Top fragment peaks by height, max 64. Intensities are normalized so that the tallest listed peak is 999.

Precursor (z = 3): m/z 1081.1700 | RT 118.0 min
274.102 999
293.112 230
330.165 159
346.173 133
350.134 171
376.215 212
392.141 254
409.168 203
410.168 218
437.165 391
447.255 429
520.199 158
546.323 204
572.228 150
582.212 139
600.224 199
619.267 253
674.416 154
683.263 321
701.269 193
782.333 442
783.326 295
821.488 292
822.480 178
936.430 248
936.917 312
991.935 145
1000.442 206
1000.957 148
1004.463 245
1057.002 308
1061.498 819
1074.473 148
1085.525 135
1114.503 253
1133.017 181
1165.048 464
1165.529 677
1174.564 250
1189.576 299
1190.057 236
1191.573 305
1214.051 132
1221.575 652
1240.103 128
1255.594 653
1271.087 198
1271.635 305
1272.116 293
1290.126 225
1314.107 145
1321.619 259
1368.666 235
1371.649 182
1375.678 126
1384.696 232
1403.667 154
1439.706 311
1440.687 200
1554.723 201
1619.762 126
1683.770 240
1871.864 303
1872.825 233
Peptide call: SGEYYTVLTDIQGMEDALGDM(ox)DFKVAGTAK
Conf.: 0.99
Modified residues: oxidation on M21; Calculated mass: 3240.4843 Da; Bond coverage: 20 of 29; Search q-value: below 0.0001; From protein: Polyribonucleotide nucleotidyltransferase (pnp, A0ABM5LWP3); Protein's organism: Bacillus atrophaeus; Neutral mass: 3240.488 Da
Annotated peaks: 274.102 = b3; 293.112 = int(EY); 330.165 = int(LTD); 350.134 = int(GEY); 376.215 = y4; 409.168 = a4; 437.165 = b4; 447.255 = y5; 546.323 = y6; 572.228 = a5; 582.212 = b5-H2O; 600.224 = b5; 674.416 = y7; 683.263 = b6-H2O; 701.269 = b6; 782.333 = b7-H2O; 821.488 = y8; 936.430 = y18^2; 991.935 = y19-NH3^2; 1000.442 = y19^2; 1057.002 = y20^2; 1114.503 = y21^2; 1165.048 = y22^2; 1189.576 = y23-CH4SO^2; 1221.575 = y23^2; 1255.594 = y12; 1271.087 = y24^2; 1321.619 = y25^2; 1368.666 = y13; 1439.706 = y14; 1554.723 = y15; 1683.770 = y16; 1871.864 = y18

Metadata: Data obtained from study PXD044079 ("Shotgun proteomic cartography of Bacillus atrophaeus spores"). The sample is from Bacillus atrophaeus ATCC 9372. Sample details: strain: ATCC 9372; material: spores; extract: SDS-PAGE single band, trypsin digest. Protease used: trypsin. The experiment used Q Exactive HF as its mass spectrometer.